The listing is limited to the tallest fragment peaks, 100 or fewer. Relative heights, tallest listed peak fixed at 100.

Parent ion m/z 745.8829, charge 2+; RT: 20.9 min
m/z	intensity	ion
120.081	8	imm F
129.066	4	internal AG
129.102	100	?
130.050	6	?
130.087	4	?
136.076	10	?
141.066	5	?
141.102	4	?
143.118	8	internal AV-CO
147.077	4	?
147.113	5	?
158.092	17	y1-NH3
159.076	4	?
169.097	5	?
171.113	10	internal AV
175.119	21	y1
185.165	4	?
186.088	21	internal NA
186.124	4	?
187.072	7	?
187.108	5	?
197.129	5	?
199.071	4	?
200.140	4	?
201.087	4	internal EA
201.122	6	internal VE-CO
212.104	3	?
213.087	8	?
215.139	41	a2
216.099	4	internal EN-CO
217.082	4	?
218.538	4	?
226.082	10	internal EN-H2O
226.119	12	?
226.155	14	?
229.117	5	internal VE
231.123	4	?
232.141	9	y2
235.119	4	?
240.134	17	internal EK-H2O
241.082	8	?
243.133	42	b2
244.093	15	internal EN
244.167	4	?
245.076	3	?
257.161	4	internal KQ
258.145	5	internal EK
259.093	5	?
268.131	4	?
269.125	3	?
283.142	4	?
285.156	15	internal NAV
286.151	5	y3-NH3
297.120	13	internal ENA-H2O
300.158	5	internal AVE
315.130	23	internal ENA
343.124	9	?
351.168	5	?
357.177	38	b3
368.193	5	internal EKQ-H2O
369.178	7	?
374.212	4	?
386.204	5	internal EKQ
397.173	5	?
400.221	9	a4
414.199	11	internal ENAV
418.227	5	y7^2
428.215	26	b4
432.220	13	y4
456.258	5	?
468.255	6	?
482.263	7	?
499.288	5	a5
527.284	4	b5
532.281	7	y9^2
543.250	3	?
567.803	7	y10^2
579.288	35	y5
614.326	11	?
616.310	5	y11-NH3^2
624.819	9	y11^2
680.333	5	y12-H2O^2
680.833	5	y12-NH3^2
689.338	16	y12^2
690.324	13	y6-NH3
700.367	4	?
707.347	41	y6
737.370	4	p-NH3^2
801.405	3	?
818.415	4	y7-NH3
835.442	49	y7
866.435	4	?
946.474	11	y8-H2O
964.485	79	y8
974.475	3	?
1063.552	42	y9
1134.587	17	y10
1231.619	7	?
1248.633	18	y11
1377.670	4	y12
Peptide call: IENAVEKQFEAGR (confidence 99%)
Chemical formula: C64H103N19O22
Bonds covered: 11 of 12
Stretches of unproven order: E10-A11

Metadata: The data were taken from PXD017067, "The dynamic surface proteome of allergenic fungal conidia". Conditions of this sample: organism: Alternaria alternata; material: resting conidia. Proteolysis: trypsin. Measured on Q Exactive.